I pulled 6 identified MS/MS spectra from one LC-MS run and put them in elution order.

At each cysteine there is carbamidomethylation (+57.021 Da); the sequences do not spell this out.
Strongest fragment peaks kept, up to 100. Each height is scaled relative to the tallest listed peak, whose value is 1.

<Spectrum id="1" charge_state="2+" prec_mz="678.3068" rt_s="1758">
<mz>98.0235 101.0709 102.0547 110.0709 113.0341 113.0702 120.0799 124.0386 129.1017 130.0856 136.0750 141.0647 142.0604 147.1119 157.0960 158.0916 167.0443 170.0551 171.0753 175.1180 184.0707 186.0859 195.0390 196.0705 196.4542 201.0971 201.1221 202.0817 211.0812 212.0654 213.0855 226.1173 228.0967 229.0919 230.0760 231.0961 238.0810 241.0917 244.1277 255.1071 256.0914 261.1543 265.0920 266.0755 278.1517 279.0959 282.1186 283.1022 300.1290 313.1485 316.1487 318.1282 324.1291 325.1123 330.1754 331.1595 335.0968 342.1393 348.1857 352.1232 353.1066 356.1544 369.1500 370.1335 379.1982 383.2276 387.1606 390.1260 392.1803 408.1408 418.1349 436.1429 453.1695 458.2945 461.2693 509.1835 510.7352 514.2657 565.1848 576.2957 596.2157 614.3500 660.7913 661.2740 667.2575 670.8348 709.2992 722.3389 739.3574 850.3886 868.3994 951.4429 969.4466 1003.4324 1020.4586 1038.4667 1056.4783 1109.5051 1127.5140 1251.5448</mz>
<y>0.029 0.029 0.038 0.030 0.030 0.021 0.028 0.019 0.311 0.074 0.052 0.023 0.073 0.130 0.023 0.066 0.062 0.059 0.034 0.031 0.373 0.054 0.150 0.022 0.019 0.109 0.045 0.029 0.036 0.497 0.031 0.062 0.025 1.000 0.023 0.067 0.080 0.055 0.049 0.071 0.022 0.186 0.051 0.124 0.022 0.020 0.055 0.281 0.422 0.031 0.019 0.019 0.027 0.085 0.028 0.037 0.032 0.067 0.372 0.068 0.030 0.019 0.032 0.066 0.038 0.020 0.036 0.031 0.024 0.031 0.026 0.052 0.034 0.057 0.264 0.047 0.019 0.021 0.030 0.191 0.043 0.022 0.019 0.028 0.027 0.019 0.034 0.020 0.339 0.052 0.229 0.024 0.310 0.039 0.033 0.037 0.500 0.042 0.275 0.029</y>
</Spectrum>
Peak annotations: {"y1 +K": 147.1119, "y2 +N": 261.1543, "y3 +S": 348.1857, "y4 +L": 461.2693, "y5 +D": 576.2957, "y6 +Y": 739.3574, "y7 +E": 868.3994, "y8 +T": 969.4466, "y9 +S": 1056.4783, "y10 +A": 1127.5140, "b2 +NN": 229.0919, "b3 +A": 300.1290, "b4 +S": 387.1606, "y1-18": 129.1017, "y1-17": 130.0856, "y2-17": 244.1277, "y3-18": 330.1754, "y3-17": 331.1595, "y7-18": 850.3886, "y8-18": 951.4429, "y9-18": 1038.4667, "y10-18": 1109.5051, "b2-18": 211.0812, "b2-17": 212.0654, "b3-18": 282.1186, "b3-17": 283.1022, "b4-18": 369.1500, "b4-17": 370.1335, "a2": 201.0971, "internal-NA-28": 158.0916, "internal-SN-18": 184.0707, "internal-NA": 186.0859, "internal-LS": 201.1221, "internal-SN": 202.0817, "internal-TE-18": 213.0855, "internal-TE": 231.0961, "internal-YD": 279.0959, "internal-DLS": 316.1487, "internal-STE": 318.1282, "internal-EYD-18": 390.1260, "internal-YDL": 392.1803, "internal-EYD": 408.1408, "internal-TEYD": 509.1835, "imm(E)": 102.0547, "imm(Y)": 136.0750}
Top candidate: NNASTEYDLSNK [confident]
Precursor mass error: -0.8 ppm
Matched intensity: 76%
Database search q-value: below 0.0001

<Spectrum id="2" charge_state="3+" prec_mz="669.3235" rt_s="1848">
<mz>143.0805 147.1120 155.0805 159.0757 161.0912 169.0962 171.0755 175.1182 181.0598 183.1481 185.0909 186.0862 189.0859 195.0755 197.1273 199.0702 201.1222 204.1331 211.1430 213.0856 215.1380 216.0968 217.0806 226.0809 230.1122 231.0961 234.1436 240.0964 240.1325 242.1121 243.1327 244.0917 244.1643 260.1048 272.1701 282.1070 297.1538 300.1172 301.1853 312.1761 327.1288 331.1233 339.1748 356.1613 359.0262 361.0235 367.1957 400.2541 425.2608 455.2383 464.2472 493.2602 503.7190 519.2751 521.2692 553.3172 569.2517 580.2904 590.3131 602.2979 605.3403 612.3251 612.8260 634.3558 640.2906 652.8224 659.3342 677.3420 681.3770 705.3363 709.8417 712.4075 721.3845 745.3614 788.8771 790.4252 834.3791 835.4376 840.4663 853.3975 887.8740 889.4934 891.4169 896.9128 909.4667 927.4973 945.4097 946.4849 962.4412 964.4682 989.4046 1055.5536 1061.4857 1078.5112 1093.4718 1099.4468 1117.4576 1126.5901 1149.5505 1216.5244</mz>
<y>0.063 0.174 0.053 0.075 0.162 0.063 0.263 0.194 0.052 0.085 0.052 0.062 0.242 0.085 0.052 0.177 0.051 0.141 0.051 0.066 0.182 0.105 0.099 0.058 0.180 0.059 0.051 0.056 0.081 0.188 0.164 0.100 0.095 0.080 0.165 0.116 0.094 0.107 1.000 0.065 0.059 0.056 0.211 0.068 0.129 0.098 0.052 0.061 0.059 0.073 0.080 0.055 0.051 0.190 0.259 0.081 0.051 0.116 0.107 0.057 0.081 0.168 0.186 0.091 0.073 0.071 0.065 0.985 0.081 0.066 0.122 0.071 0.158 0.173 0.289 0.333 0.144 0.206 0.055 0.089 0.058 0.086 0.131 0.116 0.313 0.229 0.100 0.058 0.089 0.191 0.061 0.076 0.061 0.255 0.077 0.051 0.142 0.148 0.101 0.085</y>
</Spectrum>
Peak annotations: {"y1 +K": 147.1120, "y5": 493.2602, "y6 +S": 580.2904, "y7 +P": 677.3420, "y7^2+": 339.1748, "y8 +L": 790.4252, "y9 +V": 889.4934, "b9": 989.4046, "b10 +Q": 1117.4576, "b11 +V": 1216.5244, "y7-18": 659.3342, "b2-18": 240.1325, "b3-18^2+": 185.0909, "b5-18": 569.2517, "b6-18": 640.2906, "b10-18": 1099.4468, "internal-SDQ": 331.1233}
Top candidate: EKEEAAESDQVLPSTSGTK [fairly confident]
Precursor mass error: -0.0 ppm
Matched intensity: 20%
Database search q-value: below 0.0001
Looks chimeric with: ELMQEDAPTSSK (2+), giving y2 234.1436, b2 243.1327, y5 519.2751, y6 590.3131, y7 705.3363, y8 834.3791, y9 962.4412, y10 1093.4718

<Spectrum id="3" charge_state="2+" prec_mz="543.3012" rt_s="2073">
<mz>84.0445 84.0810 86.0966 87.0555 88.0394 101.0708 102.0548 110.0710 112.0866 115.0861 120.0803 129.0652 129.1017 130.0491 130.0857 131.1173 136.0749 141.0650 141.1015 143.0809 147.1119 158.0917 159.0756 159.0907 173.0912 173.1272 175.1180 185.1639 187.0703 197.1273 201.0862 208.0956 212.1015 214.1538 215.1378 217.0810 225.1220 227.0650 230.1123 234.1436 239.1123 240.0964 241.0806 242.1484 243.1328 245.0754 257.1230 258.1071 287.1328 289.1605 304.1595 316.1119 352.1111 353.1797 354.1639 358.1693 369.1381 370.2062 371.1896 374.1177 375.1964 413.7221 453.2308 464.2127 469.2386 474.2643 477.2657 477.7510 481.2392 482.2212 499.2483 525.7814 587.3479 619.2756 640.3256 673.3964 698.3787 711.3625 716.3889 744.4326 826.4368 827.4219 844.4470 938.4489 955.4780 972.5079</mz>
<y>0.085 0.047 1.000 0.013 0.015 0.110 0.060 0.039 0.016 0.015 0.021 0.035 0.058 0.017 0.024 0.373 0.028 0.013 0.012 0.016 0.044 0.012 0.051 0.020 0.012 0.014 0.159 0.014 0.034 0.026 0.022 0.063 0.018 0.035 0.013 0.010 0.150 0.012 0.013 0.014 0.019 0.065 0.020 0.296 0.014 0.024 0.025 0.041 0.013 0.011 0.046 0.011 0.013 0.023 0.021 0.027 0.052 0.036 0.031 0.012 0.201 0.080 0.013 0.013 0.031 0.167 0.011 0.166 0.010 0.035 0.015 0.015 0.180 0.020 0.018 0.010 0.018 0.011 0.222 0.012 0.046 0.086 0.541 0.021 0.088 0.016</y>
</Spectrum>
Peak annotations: {"y1 +R": 175.1180, "y2 +E": 304.1595, "y3 +A": 375.1964, "y4 +V": 474.2643, "y5 +L": 587.3479, "y6 +E": 716.3889, "y7 +Q": 844.4470, "y8 +Q": 972.5079, "b2 +LQ": 242.1484, "b3 +Q": 370.2062, "b4 +E": 499.2483, "y1-17": 158.0917, "y2-17": 287.1328, "y3-17": 358.1693, "y6-18": 698.3787, "y7-18": 826.4368, "y7-17": 827.4219, "y7-18^2+": 413.7221, "y8-17": 955.4780, "y8-18^2+": 477.7510, "b2-17": 225.1220, "b3-17": 353.1797, "b4-18": 481.2392, "b4-17": 482.2212, "a2": 214.1538, "internal-AE-28": 173.0912, "internal-AE": 201.0862, "internal-EL-28": 215.1378, "internal-QE-28": 230.1123, "internal-QE-18": 240.0964, "internal-EL": 243.1328, "internal-QQ": 257.1230, "internal-QE": 258.1071, "internal-QEL": 371.1896, "imm(E-18)": 84.0445, "imm(L/I)": 86.0966, "imm(Q)": 101.0708, "imm(E)": 102.0548, "imm(R-17)": 112.0866}
Top candidate: LQQELVAER [confident]
Precursor mass error: +0.2 ppm
Matched intensity: 75%
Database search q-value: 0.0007

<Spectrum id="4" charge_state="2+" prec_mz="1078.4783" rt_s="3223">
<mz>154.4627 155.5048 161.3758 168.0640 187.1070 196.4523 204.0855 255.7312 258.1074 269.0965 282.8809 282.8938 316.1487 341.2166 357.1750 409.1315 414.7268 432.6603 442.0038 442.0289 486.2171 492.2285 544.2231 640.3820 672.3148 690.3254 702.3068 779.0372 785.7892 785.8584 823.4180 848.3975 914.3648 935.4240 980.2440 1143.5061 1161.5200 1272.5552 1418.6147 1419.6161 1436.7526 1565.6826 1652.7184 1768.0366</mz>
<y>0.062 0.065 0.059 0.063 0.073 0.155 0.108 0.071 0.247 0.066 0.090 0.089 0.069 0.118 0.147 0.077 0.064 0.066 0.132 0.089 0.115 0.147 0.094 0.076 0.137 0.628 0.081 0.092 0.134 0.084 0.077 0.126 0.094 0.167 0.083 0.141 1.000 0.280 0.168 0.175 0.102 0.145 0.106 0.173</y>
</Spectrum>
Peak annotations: {"y4": 492.2285, "y6 +PT": 690.3254, "y8 +GT": 848.3975, "y9 +S": 935.4240, "y11 +PE": 1161.5200, "y13 +EQ": 1418.6147, "y14 +F": 1565.6826, "y15 +S": 1652.7184, "y6-18": 672.3148, "y11-18": 1143.5061, "y12-17": 1272.5552, "b3-18": 258.1074, "b4-18": 357.1750, "b5-18": 486.2171, "internal-SV": 187.1070, "internal-SVE": 316.1487, "internal-PTSEE": 544.2231, "y13 M+1": 1419.6161}
Top candidate: STSVESFEQPESGTPTSEEK [fairly confident]
Precursor mass error: -0.9 ppm
Matched intensity: 63%
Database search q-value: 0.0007

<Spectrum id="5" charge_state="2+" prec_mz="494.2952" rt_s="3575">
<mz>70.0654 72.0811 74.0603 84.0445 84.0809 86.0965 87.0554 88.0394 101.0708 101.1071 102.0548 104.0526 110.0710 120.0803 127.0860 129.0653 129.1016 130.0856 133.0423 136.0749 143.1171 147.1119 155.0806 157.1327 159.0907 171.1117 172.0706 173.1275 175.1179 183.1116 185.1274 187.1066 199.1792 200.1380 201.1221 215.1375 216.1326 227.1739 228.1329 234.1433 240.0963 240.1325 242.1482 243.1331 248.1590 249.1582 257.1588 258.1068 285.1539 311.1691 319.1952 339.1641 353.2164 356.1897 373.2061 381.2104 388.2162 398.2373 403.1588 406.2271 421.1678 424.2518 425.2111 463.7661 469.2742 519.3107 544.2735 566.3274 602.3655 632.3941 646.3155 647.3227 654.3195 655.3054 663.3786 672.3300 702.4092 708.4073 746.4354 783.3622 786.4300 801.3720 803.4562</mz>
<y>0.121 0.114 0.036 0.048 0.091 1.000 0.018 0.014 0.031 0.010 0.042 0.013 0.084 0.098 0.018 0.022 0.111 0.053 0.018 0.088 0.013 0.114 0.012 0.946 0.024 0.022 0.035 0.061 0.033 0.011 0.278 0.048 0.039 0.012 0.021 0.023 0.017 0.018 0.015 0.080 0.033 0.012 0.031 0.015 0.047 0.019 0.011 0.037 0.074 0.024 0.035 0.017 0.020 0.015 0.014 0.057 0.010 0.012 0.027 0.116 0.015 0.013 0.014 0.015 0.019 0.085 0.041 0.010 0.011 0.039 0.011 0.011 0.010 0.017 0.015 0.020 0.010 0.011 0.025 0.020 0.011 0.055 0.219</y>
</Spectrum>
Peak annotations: {"y1 +K": 147.1119, "y2 +T": 248.1590, "y3 +A": 319.1952, "y4 +S": 406.2271, "y5 +I": 519.3107, "y6 +L": 632.3941, "y7 +N": 746.4354, "y8 +G": 803.4562, "b2 +AL": 185.1274, "b3 +G": 242.1482, "b4 +N": 356.1897, "b5 +L": 469.2742, "y1-18": 129.1016, "y1-17": 130.0856, "y4-18": 388.2162, "y8-17": 786.4300, "b4-17": 339.1641, "a2": 157.1327, "internal-LG-28": 143.1171, "internal-LG": 171.1117, "internal-GN": 172.0706, "internal-IS-28": 173.1275, "internal-IS-18": 183.1116, "internal-LI-28": 199.1792, "internal-NL-28": 200.1380, "internal-IS": 201.1221, "internal-LI": 227.1739, "internal-NL": 228.1329, "internal-LGN": 285.1539, "internal-ISAT": 373.2061, "internal-LGNL": 398.2373, "imm(T)": 74.0603, "imm(K-17)": 84.0809, "imm(L/I)": 86.0965, "imm(N)": 87.0554, "imm(K)": 101.1071}
Top candidate: ALGNLISATK [confident]
Precursor mass error: -0.2 ppm
Matched intensity: 71%
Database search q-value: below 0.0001
Looks chimeric with: ALEQYFSK (2+), giving y2 234.1433, y3 381.2104, y4 544.2735, y5 672.3300, y6 801.3720

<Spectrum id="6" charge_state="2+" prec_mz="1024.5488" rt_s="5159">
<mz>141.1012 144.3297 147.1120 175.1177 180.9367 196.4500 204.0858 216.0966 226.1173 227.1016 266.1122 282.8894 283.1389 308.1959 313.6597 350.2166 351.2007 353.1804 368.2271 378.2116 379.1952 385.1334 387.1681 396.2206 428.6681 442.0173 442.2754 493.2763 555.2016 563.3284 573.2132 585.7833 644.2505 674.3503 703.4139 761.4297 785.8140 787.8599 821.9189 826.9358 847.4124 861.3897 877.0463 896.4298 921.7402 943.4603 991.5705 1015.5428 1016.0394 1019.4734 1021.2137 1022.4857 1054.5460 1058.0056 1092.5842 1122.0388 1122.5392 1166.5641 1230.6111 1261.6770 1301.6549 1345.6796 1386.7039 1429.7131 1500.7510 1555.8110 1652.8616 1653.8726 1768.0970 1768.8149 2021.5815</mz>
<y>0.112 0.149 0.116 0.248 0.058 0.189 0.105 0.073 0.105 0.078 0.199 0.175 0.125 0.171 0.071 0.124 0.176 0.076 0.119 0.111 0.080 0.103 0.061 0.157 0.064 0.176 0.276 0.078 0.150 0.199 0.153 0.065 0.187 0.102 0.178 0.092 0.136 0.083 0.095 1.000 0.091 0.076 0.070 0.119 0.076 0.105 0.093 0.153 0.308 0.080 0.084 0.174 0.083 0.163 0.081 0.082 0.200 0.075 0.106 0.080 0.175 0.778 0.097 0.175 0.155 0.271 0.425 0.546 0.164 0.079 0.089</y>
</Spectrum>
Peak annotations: {"y1 +R": 175.1177, "y5": 563.3284, "y7 +PT": 761.4297, "y14": 1345.6796, "y16 +PL": 1555.8110, "y17 +P": 1652.8616, "y17^2+": 826.9358, "b3 +QGP": 283.1389, "b4 +L": 396.2206, "b5 +P": 493.2763, "b7 +PL": 703.4139, "y13-18": 1230.6111, "b3-17": 266.1122, "b4-18": 378.2116, "b4-17": 379.1952, "a4": 368.2271, "precursor-18^2+": 1015.5428, "precursor-17^2+": 1016.0394, "internal-QS": 216.0966, "internal-PLP": 308.1959, "y17 M+1": 1653.8726}
Top candidate: QGPLPPLPGSGQSAPTPPPPR [fairly confident]
Precursor mass error: -1.0 ppm
Matched intensity: 48%
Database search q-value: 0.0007

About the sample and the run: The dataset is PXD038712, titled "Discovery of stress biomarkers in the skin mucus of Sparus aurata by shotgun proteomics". Material from Sparus aurata was analysed. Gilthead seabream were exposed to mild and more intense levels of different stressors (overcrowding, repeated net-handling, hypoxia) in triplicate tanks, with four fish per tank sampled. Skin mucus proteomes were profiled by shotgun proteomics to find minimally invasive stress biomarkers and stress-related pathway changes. Experimental condition: material: skin mucus; treatment: hypoxia. Peptides were generated by digestion with trypsin. Instrument for these spectra: Q Exactive.